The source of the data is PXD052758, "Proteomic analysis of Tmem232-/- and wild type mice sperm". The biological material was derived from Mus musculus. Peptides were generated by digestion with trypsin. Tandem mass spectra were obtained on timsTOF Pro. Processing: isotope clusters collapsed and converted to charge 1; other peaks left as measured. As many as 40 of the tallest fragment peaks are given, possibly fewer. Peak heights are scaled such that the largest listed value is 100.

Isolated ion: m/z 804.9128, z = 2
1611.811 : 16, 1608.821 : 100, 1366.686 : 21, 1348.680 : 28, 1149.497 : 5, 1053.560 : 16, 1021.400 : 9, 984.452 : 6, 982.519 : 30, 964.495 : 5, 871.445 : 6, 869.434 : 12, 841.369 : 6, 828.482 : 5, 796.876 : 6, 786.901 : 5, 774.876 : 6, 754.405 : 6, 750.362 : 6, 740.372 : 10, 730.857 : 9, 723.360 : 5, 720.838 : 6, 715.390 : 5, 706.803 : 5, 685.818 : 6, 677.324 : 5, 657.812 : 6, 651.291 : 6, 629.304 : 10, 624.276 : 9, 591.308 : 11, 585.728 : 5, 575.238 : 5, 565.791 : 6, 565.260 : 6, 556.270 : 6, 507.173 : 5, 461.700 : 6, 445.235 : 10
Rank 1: DLTPEAIC(+57.02)HRTAPK
Reliability: uncertain
Fragment annotation: b5 556.270; b7 740.372; y7 869.434; y8-H2O 964.495; y8 982.519; y9 1053.560